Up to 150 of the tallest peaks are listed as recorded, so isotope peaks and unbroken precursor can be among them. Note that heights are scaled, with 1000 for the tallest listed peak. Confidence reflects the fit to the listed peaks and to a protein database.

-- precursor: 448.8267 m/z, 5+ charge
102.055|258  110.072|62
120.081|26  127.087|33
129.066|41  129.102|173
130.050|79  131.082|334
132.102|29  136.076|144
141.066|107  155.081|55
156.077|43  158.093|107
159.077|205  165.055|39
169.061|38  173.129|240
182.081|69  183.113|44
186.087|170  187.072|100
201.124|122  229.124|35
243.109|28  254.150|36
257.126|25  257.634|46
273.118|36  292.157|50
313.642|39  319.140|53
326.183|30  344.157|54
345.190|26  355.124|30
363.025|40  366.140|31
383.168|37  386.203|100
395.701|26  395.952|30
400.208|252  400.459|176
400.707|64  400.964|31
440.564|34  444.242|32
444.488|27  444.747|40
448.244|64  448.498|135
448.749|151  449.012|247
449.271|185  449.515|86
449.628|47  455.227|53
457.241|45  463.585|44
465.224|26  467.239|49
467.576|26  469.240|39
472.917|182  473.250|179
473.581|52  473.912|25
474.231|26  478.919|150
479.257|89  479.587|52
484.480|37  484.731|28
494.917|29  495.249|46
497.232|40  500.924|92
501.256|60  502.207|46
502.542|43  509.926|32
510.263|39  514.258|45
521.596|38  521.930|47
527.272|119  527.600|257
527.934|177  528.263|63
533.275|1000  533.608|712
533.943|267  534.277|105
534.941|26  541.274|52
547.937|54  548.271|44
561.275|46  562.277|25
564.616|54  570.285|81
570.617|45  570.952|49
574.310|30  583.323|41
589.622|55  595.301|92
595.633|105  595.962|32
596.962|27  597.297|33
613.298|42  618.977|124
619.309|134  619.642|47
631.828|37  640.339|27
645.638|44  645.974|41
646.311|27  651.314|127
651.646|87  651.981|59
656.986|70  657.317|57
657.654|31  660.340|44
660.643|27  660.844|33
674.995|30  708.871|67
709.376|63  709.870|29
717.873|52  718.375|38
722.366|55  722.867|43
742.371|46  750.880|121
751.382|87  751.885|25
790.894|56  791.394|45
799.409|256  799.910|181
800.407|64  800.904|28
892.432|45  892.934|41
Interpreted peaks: 182.08 y1 +Y, 319.14 y2 +H, 561.28 y4 +KN, 345.19 y5++ +K, 474.23 y7++ +EE, 722.37 y11++, 750.88 y12++ +G, 500.92 y12+++, 799.41 y13++ +P, 533.28 y13+++, 892.43 y15++ +GE, 595.30 y15+++, 618.98 y16+++ +A, 656.99 y17+++ +N, 201.12 b2 +IS, 386.20 b4 +AN, 457.24 b5 +A, 514.26 b6 +G, 465.22 y7-H2O++, 742.37 y12-NH3++, 790.89 y13-NH3++, 183.11 b2-H2O, 254.15 b3-H2O, 497.23 b6-NH3, 173.13 a2, 243.11 NAG internal, 257.13 ANA internal, 273.12 SAN internal, 344.16 SANA internal, 102.06 imm(E), 110.07 imm(H), 136.08 imm(Y), 501.26 y12+++ 13C, 533.61 y13+++ 13C, 533.94 y13+++ 13C2, 534.28 y13+++ 13C3, 562.28 y4 13C, 595.63 y15+++ 13C, 595.96 y15+++ 13C2, 619.31 y16+++ 13C, 619.64 y16+++ 13C2, 657.32 y17+++ 13C, 657.65 y17+++ 13C2, 722.87 y11++ 13C, 751.38 y12++ 13C, 751.89 y12++ 13C2, 791.39 y13-NH3++ 13C, 799.91 y13++ 13C, 800.41 y13++ 13C2, 800.90 y13++ 13C3, 892.93 y15++ 13C
Proposed sequence: ISANAGEPGPKRDEEKKNHY, 0.99
PTMs: none | Formula: C95H150N30O33 | Matched intensity: 44% | Cleavages seen: 13 of 19 | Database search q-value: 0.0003 | From protein: Voltage-dependent calcium channel gamma-8 subunit (CACNG8, Q8WXS5) | Position in protein: 181-200 | Observed mass: 2239.097 Da

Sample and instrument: Organism(s): Homo sapiens. For digestion, chymotrypsin was used. Instrument used: Q Exactive Plus. Fragmentation used: HCD.